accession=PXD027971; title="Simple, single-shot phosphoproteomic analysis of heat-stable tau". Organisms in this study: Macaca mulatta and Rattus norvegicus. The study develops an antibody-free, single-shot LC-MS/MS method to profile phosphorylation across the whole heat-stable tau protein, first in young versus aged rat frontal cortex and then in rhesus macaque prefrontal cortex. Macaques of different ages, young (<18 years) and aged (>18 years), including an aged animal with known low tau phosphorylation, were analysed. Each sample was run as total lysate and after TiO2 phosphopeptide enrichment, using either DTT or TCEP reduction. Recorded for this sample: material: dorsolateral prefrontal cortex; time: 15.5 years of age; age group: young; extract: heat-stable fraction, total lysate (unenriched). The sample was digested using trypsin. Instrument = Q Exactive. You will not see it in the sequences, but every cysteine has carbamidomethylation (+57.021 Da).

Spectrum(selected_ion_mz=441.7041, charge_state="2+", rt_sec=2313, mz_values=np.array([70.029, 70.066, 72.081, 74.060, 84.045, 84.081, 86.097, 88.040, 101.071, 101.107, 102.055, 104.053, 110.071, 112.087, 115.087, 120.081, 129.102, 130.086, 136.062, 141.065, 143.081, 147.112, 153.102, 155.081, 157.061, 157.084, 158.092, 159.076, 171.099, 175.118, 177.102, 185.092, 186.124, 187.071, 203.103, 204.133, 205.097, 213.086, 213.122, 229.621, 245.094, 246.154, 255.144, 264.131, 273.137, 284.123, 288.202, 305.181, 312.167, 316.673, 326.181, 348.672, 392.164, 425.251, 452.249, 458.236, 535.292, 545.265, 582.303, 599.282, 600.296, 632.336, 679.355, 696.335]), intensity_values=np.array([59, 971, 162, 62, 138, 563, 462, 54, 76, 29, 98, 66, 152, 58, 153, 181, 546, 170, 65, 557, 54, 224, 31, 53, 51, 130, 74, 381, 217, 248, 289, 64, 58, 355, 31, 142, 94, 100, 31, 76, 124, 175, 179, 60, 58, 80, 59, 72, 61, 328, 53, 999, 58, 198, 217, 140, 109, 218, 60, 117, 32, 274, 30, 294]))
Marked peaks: {"y(1) +K": 147.11, "y(2) +G": 204.13, "y(3) +T": 305.18, "y(4) +F": 452.25, "y(5) +M[Oxidation]": 599.28, "y(6) +P": 696.34, "y(6)++": 348.67, "b(2) +AD": 187.07, "b(3) +P": 284.12, "y(1)-H2O": 129.10, "y(1)-NH3": 130.09, "y(2)-H2O": 186.12, "y(6)-CH4SO": 632.34, "y(6)-CH4SO++": 316.67, "a(2)": 159.08, "int(PM[Oxidation]F)": 392.16, "imm. P": 70.07, "imm. T": 74.06, "imm. K-NH3": 84.08, "imm. D": 88.04, "imm. K": 101.11, "imm. M": 104.05, "imm. F": 120.08}
Proposed peptides: {"ADPM[Oxidation]FTGK": "very high"}
PTMs: oxidation on M4 | Chemical formula: C38H59N9O13S | Precursor error: -1.9 ppm | Backbone bonds with an ion: 6 of 7 | Source protein: G protein-regulated inducer of neurite outgrowth 1 (GPRIN1, H9FPJ5) | Position in protein: 177-184 | Organism: Macaca mulatta | Observed mass: 881.394 Da